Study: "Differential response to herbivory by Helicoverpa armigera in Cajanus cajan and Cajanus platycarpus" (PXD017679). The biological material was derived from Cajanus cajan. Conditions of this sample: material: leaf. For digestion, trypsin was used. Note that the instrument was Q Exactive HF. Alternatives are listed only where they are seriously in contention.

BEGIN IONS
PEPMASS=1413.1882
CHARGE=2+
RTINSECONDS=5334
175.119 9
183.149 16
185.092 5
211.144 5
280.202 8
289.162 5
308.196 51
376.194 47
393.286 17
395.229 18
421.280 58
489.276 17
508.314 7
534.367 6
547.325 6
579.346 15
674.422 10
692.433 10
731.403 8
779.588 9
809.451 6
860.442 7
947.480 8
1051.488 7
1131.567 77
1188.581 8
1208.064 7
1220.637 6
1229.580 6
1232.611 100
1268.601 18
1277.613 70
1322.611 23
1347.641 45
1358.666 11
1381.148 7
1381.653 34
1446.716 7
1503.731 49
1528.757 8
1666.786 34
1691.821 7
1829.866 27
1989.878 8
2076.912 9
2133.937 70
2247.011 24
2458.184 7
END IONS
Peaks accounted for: y1+ at 175.119; y2+ at 289.162; y3+ at 376.194; y4+ at 489.276; y6+ at 731.403; y7+ at 860.442; y8+ at 947.480; y10+ at 1131.567; y11+ at 1232.611; y12+ at 1347.641; y13+ at 1446.716; y14+ at 1503.731; y15+ at 1666.786; y16+ at 1829.866; y17+ at 1989.878; y18+ at 2076.912; y19+ at 2133.937; y20+ at 2247.011; y23++ at 1277.613; b6+ at 579.346; b7+ at 692.433; y23-H2O++ at 1268.601; b7-H2O+ at 674.422; int(PI-CO) at 183.149; int(SP) at 185.092; int(PI) at 211.144; int(PPI) at 308.196; int(SPPI) at 395.229; int(PPII) at 421.280
Possible identities:
  IASPPIIGSC[Carbamidomethyl]YYGVDTPSSEELISNR (99%)
Mods: carbamidomethylation on C10; Formula: C123H193N31O43S; Calculated monoisotopic mass: 2824.3589 Da; Precursor error: +1.0 ppm; Bonds covered: 19 of 25; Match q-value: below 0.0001; Source protein: Amidophosphoribosyltransferase (KK1_021907, A0A151TMQ6); Residues: 403-428; Measured neutral mass: 2824.362 Da; Order not fixed by the main ion series: I1-S3, P4-I6, P17-S18, E21-L22